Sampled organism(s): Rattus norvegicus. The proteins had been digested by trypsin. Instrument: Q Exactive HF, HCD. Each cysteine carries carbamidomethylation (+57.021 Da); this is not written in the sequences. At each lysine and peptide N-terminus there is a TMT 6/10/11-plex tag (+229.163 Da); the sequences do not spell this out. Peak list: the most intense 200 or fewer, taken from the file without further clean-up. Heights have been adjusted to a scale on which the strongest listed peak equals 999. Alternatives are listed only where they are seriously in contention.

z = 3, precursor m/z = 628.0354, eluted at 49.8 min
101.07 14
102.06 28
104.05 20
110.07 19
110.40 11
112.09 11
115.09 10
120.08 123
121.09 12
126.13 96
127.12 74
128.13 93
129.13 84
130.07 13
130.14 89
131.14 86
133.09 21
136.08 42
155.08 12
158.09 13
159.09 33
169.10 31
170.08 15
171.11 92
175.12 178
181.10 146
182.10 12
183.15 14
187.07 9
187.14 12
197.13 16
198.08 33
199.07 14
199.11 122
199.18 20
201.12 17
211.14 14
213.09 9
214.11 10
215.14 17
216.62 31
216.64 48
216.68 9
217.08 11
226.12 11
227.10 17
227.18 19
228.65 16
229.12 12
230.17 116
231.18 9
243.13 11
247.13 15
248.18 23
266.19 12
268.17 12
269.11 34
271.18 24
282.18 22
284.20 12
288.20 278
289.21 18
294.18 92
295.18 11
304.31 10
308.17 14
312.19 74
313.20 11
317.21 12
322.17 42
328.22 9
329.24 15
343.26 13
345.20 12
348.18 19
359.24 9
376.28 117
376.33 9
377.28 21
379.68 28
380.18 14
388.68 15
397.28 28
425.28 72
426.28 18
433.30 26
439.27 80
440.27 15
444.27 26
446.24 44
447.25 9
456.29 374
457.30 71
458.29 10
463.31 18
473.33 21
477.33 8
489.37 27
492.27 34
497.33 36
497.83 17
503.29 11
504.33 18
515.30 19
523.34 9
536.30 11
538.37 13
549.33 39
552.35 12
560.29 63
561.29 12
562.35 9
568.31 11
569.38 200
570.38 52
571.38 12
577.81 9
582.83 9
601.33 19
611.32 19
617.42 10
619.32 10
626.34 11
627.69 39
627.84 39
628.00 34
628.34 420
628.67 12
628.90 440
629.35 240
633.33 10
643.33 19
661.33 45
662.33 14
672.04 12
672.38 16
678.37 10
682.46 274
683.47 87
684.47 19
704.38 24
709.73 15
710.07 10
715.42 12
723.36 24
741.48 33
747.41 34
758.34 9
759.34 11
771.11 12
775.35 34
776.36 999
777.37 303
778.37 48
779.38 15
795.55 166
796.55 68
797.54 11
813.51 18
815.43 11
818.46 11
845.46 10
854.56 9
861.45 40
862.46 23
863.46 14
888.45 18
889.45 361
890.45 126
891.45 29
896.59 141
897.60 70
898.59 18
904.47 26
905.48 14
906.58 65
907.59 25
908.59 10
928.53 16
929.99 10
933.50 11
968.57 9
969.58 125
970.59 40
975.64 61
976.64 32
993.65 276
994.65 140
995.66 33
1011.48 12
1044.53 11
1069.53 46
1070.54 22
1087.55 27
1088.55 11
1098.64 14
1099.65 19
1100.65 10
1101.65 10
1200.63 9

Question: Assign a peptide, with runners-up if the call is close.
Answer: SENTDIPTLLIPAIR, probability 99%

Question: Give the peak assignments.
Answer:
102.06	imm E
112.09	imm R-NH3
126.13	reporter
127.12	reporter
128.13	reporter
129.13	reporter
130.14	reporter
131.14	reporter
158.09	y1-NH3
169.10	int. PA
171.11	int. PT-CO
175.12	y1
181.10	int. PT-H2O
182.10	int. PT-H2O isotope
183.15	int. IP-CO
187.14	int. TL-CO
197.13	int. TL-H2O
199.07	int. TD-H2O
199.11	int. PT
199.18	int. LL-CO
201.12	int. DI-CO
211.14	int. IP
215.14	int. TL
217.08	int. TD
227.18	int. LL
228.65	y4^2+
229.12	int. DI
230.17	intact tag
231.18	intact tag isotope
271.18	y2-NH3
282.18	int. IPA
288.20	y2
289.21	y2 isotope
294.18	int. IPT-H2O
295.18	int. IPT-H2O isotope
312.19	int. IPT
313.20	int. IPT isotope
317.21	b1
328.22	int. TLL
359.24	y3
425.28	int. IPTL
426.28	int. IPTL isotope
439.27	y4-NH3
440.27	y4-NH3 isotope
446.24	b2
447.25	b2 isotope
456.29	y4
457.30	y4 isotope
497.33	y9^2+
497.83	y9^2+ isotope
552.35	y5-NH3
560.29	b3
561.29	b3 isotope
569.38	y5
570.38	y5 isotope
643.33	b4-H2O
661.33	b4
662.33	b4 isotope
682.46	y6
683.47	y6 isotope
684.47	y6 2nd isotope
759.34	b5-NH3
776.36	b5
777.37	b5 isotope
778.37	b5 2nd isotope
779.38	b5 3rd isotope
795.55	y7
796.55	y7 isotope
861.45	a6
862.46	a6 isotope
863.46	a6 2nd isotope
889.45	b6
890.45	b6 isotope
891.45	b6 2nd isotope
896.59	y8
897.60	y8 isotope
898.59	y8 2nd isotope
975.64	y9-H2O
976.64	y9-H2O isotope
993.65	y9
994.65	y9 isotope
995.66	y9 2nd isotope
1069.53	b8-H2O
1070.54	b8-H2O isotope
1087.55	b8
1088.55	b8 isotope
1200.63	b9

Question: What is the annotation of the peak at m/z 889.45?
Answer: Ion b6 is the peak at m/z 889.45: the first 6 residues (SENTDI), charge 1+.

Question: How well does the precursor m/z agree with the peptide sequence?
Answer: The error is +3.7 ppm, given a calculated m/z of 628.0331.

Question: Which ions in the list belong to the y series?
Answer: y1, y2, y3, y4, y5, y6, y7, y8 and y9.

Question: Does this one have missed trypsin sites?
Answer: No missed sites.